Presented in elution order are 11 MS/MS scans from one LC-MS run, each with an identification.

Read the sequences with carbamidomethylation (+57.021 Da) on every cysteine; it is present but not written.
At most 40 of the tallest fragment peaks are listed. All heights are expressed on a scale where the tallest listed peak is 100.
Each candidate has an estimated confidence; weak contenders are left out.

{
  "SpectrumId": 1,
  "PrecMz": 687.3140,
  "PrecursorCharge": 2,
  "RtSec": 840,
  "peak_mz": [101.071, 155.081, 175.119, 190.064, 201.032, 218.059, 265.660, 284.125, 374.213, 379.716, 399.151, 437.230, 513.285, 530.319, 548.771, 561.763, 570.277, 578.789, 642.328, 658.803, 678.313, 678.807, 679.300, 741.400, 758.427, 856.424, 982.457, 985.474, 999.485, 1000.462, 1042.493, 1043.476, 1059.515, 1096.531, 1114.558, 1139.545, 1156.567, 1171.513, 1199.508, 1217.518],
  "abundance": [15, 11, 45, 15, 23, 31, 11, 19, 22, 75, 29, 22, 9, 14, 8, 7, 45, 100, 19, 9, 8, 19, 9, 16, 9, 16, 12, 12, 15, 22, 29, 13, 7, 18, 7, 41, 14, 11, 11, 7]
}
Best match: GCPGEDVERAQR (confident)
Mods: only the fixed ones
Elemental formula: C53H88N20O21S
Bond coverage: 8 of 11
Assignments: immonium Q at 101.071 | int. PG at 155.081 | y1 at 175.119 | a2 at 190.064 | b2 at 218.059 | int. PGE at 284.125 | y3 at 374.213 | y6++ at 379.716 | int. PGED at 399.151 | y7++ at 437.230 | y4-NH3 at 513.285 | y4 at 530.319 | y10-NH3++ at 570.277 | y10++ at 578.789 | y5-NH3 at 642.328 | y11++ at 658.803 | parent-H2O++ at 678.313 | parent-NH3++ at 678.807 | y6-NH3 at 741.400 | y6 at 758.427 | y7-NH3 at 856.424 | y8-NH3 at 985.474 | y9-NH3 at 1042.493 | y9 at 1059.515 | y10-NH3 at 1139.545 | y10 at 1156.567 | a11 at 1171.513 | b11 at 1199.508

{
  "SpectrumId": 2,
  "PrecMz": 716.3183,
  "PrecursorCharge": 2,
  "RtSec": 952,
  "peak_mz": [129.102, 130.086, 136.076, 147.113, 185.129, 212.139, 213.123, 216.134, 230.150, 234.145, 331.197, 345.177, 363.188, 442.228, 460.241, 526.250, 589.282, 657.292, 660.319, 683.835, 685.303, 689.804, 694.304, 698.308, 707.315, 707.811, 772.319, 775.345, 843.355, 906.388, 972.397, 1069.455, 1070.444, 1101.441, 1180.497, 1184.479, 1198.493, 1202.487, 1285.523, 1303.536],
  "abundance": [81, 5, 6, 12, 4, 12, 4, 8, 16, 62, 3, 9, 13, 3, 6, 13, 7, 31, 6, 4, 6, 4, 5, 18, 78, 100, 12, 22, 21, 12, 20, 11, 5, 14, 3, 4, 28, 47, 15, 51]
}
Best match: KTTEEADMYESK (confident)
Mods: none
Elemental formula: C59H94N14O25S
Bond coverage: 11 of 11
Assignments: y1-H2O at 129.102 | y1-NH3 at 130.086 | immonium Y at 136.076 | y1 at 147.113 | b2-H2O at 212.139 | b2-NH3 at 213.123 | y2-H2O at 216.134 | b2 at 230.150 | y2 at 234.145 | b3 at 331.197 | y3-H2O at 345.177 | y3 at 363.188 | b4-H2O at 442.228 | b4 at 460.241 | y4 at 526.250 | b5 at 589.282 | y5 at 657.292 | b6 at 660.319 | parent-H2O++ at 707.315 | parent-NH3++ at 707.811 | y6 at 772.319 | b7 at 775.345 | y7 at 843.355 | b8 at 906.388 | y8 at 972.397 | b9 at 1069.455 | y9 at 1101.441 | y10-H2O at 1184.479 | b10 at 1198.493 | y10 at 1202.487 | b11 at 1285.523 | y11 at 1303.536

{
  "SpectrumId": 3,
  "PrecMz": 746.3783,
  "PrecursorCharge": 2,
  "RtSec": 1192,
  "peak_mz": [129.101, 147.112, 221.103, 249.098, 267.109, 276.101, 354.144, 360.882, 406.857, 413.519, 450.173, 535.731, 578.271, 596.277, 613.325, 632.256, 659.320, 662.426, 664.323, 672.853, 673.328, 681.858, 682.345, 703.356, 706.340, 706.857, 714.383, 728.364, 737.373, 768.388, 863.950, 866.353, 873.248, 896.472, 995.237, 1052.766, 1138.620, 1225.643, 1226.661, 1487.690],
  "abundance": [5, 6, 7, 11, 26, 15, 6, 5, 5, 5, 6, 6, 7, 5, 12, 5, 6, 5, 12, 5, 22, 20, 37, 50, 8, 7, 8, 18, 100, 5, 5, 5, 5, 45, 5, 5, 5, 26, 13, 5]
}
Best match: EHSGGKPFRWYK (fairly confident)
Mods: none
Elemental formula: C70H98N20O17
Bond coverage: 5 of 11
Assignments: y1-H2O at 129.101 | y1 at 147.112 | b2-H2O at 249.098 | b2 at 267.109 | b3 at 354.144 | b5-H2O at 450.173 | b6-H2O at 578.271 | b6 at 596.277 | y10++ at 613.325 | b11-H2O++ at 664.323 | y11-H2O++ at 672.853 | b11++ at 673.328 | y11++ at 681.858 | parent-H2O++ at 737.373 | y6 at 896.472 | y9 at 1138.620 | y10 at 1225.643

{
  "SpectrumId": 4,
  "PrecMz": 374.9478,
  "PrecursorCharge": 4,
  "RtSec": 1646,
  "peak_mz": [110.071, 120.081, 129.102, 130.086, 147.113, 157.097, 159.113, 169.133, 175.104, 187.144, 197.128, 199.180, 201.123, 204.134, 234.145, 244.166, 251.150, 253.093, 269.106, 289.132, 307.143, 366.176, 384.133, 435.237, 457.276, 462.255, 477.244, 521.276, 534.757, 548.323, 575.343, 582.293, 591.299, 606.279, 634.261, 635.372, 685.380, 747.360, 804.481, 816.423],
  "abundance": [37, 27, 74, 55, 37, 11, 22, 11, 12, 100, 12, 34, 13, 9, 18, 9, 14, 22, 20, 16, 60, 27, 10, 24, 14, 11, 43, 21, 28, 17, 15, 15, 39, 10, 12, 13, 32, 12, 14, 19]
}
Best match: TTILDHMHLKCK (confident)
Mods: only the fixed ones
Elemental formula: C64H109N19O18S2
Bond coverage: 9 of 11
Assignments: immonium H at 110.071 | y1-H2O at 129.102 | y1-NH3 at 130.086 | y1 at 147.113 | int. HL at 251.150 | int. DH at 253.093 | int. HM at 269.106 | y2-H2O at 289.132 | y2 at 307.143 | int. LDH at 366.176 | int. DHM at 384.133 | y3 at 435.237 | y7++ at 477.244 | y8++ at 534.757 | y4 at 548.323 | y9-H2O++ at 582.293 | y9++ at 591.299 | y5 at 685.380 | y6 at 816.423

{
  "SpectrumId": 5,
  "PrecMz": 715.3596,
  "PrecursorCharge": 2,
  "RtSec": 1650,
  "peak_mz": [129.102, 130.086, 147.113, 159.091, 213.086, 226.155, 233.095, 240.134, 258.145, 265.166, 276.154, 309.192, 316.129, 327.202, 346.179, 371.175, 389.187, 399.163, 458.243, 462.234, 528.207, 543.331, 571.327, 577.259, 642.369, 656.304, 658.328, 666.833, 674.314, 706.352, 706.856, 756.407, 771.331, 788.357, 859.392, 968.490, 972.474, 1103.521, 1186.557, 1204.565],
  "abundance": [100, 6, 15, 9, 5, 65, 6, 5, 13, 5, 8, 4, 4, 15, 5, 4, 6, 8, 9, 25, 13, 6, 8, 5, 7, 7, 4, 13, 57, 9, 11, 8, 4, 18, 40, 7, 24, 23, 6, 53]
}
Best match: PKTMIANPDWEK (confident)
Mods: none
Elemental formula: C64H100N16O19S
Bond coverage: 11 of 11
Assignments: y1-H2O at 129.102 | y1-NH3 at 130.086 | y1 at 147.113 | immonium W at 159.091 | int. PD at 213.086 | b2 at 226.155 | int. TM at 233.095 | y2-H2O at 258.145 | y2 at 276.154 | b3-H2O at 309.192 | int. WE at 316.129 | b3 at 327.202 | int. TMI at 346.179 | int. PDW at 399.163 | b4 at 458.243 | y3 at 462.234 | int. PDWE at 528.207 | a5 at 543.331 | b5 at 571.327 | y4 at 577.259 | b6 at 642.369 | y5-H2O at 656.304 | y11++ at 666.833 | y5 at 674.314 | parent-H2O++ at 706.352 | parent-H2O++ M+1 at 706.856 | b7 at 756.407 | y6-NH3 at 771.331 | y6 at 788.357 | y7 at 859.392 | b9 at 968.490 | y8 at 972.474 | y9 at 1103.521 | y10-H2O at 1186.557 | y10 at 1204.565

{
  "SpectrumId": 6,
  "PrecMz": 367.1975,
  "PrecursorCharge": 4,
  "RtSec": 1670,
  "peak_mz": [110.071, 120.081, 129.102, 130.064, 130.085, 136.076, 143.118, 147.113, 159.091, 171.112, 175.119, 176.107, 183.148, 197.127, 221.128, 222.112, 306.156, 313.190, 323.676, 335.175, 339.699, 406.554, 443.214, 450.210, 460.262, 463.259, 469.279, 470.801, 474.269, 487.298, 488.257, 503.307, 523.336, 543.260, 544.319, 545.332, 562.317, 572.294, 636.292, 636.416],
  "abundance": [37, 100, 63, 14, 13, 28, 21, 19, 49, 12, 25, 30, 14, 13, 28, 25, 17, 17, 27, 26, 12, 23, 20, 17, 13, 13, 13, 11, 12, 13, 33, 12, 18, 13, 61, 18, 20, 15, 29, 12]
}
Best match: FTPRSFWGSRPK (fairly confident)
Mods: none
Elemental formula: C69H100N20O16
Bond coverage: 4 of 11
Assignments: immonium F at 120.081 | y1-H2O at 129.102 | y1-NH3 at 130.085 | y1 at 147.113 | immonium W at 159.091 | a2 at 221.128 | y10+++ at 406.554 | y4-H2O at 469.279 | y4 at 487.298 | y5 at 544.319 | b5-NH3 at 572.294

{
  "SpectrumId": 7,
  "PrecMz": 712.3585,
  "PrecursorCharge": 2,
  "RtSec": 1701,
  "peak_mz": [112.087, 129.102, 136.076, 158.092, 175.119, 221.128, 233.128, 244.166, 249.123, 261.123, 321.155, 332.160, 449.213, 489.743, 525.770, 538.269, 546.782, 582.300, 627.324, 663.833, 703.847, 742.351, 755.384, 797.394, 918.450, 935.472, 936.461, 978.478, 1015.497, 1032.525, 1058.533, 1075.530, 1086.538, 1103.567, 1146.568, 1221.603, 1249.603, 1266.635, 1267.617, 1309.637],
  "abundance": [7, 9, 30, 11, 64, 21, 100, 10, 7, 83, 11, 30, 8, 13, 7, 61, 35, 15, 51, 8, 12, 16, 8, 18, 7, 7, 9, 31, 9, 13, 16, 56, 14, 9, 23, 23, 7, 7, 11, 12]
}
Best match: PYAPPRDFAAYR (confident)
Mods: none
Elemental formula: C67H94N18O17
Bond coverage: 8 of 11
Assignments: immonium R-NH3 at 112.087 | immonium Y at 136.076 | y1-NH3 at 158.092 | y1 at 175.119 | a2 at 233.128 | b2 at 261.123 | y2-NH3 at 321.155 | b3 at 332.160 | y8-NH3++ at 489.743 | y9-NH3++ at 538.269 | y9++ at 546.782 | y10++ at 582.300 | y5 at 627.324 | y11++ at 663.833 | parent-NH3++ at 703.847 | y6 at 742.351 | b7 at 797.394 | y8-NH3 at 978.478 | b9 at 1015.497 | y9-NH3 at 1075.530 | b10 at 1086.538 | y10-NH3 at 1146.568 | a11 at 1221.603 | b11 at 1249.603 | y11-NH3 at 1309.637

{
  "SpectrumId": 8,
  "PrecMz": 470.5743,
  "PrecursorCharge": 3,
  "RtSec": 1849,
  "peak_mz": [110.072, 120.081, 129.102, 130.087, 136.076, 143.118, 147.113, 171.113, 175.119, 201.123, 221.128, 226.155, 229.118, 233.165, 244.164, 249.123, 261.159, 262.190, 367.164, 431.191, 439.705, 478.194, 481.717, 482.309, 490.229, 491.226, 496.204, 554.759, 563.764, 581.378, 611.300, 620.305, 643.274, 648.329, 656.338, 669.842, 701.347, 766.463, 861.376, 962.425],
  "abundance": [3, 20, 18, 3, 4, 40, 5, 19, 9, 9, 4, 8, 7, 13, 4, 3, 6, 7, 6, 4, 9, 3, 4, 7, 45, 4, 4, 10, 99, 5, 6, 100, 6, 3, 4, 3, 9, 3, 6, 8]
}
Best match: AVIFTCGGSRWR (confident)
Mods: only the fixed ones
Elemental formula: C62H96N20O16S
Bond coverage: 6 of 11
Assignments: immonium F at 120.081 | a2 at 143.118 | b2 at 171.113 | y1 at 175.119 | int. FT-CO at 221.128 | int. IF-CO at 233.165 | int. FT at 249.123 | int. IF at 261.159 | y7-NH3++ at 431.191 | y7++ at 439.705 | y8-NH3++ at 481.717 | y8++ at 490.229 | y9-H2O++ at 554.759 | y9++ at 563.764 | y10-H2O++ at 611.300 | y10++ at 620.305 | y11++ at 669.842 | y6-NH3 at 701.347 | y7-NH3 at 861.376 | y8-NH3 at 962.425

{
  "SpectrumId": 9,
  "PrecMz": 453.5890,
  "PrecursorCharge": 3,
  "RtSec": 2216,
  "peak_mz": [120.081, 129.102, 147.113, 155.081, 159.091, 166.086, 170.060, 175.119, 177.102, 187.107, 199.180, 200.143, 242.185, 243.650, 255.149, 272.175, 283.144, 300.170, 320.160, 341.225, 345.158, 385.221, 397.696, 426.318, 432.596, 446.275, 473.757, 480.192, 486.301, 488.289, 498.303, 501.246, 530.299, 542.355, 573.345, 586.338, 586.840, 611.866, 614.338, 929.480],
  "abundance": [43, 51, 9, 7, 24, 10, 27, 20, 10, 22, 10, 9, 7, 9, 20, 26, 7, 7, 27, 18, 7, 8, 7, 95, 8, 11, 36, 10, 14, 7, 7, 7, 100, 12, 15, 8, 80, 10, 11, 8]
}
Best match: WLLSAARDGTLR (fairly confident)
Mods: none
Elemental formula: C60H99N19O17
Bond coverage: 5 of 11
Assignments: immonium W at 159.091 | y1 at 175.119 | a2 at 272.175 | b2 at 300.170 | y4 at 446.275 | y9++ at 473.757 | y10++ at 530.299 | y11++ at 586.840 | y9-NH3 at 929.480

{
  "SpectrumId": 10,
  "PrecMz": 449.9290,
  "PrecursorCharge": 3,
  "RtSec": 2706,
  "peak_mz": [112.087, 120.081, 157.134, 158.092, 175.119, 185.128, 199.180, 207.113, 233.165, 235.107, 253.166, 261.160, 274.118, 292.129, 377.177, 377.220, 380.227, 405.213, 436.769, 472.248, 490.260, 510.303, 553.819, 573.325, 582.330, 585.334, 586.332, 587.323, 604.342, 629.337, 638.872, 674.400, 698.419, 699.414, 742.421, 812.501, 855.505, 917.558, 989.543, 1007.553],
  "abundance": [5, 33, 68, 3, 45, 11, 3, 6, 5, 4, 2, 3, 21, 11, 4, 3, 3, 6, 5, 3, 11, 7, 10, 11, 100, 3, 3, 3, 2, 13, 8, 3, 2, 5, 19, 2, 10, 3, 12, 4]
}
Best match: ALGSFLIRLSDR (confident)
Mods: none
Elemental formula: C60H102N18O17
Bond coverage: 9 of 11
Assignments: immonium R-NH3 at 112.087 | immonium F at 120.081 | a2 at 157.134 | y1-NH3 at 158.092 | y1 at 175.119 | b2 at 185.128 | int. SF-CO at 207.113 | int. FL-CO at 233.165 | int. SF at 235.107 | int. FL at 261.160 | int. GSF-H2O at 274.118 | int. GSF at 292.129 | y3 at 377.177 | y6++ at 380.227 | int. LGSF at 405.213 | y7++ at 436.769 | y4-H2O at 472.248 | y4 at 490.260 | y8++ at 510.303 | y9++ at 553.819 | y10-H2O++ at 573.325 | y10++ at 582.330 | y5-NH3 at 629.337 | y11++ at 638.872 | y6-NH3 at 742.421 | y7-NH3 at 855.505

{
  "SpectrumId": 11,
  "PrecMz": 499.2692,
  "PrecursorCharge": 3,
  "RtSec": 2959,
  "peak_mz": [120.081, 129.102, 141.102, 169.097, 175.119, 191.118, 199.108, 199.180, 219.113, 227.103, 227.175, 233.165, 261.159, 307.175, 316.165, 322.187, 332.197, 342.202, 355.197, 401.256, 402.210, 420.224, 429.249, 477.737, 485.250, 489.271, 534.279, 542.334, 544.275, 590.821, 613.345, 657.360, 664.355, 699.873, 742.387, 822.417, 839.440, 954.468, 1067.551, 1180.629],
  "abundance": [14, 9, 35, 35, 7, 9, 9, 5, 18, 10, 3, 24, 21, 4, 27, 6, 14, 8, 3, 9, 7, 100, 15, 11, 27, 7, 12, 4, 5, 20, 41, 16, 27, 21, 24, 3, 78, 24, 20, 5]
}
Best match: PAFLLDPEKYFR (confident)
Mods: none
Elemental formula: C73H106N16O18
Bond coverage: 11 of 11
Assignments: immonium F at 120.081 | a2 at 141.102 | b2 at 169.097 | y1 at 175.119 | int. AF-CO at 191.118 | int. PE-CO at 199.108 | int. LL-CO at 199.180 | int. AF at 219.113 | int. PE at 227.103 | int. LL at 227.175 | int. FL-CO at 233.165 | int. FL at 261.159 | y4++ at 307.175 | b3 at 316.165 | y2 at 322.187 | int. AFL at 332.197 | int. LLD at 342.202 | int. PEK at 355.197 | a4 at 401.256 | y6++ at 420.224 | b4 at 429.249 | y7++ at 477.737 | y3 at 485.250 | int. FLLD at 489.271 | y8++ at 534.279 | b5 at 542.334 | y9++ at 590.821 | y4 at 613.345 | b6 at 657.360 | y10++ at 664.355 | y11++ at 699.873 | y5 at 742.387 | y6-NH3 at 822.417 | y6 at 839.440 | y7 at 954.468 | y8 at 1067.551 | y9 at 1180.629

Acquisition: Conditions of this sample: run type: standard. Fragmentation was carried out by HCD. The sample consists of synthetic peptides.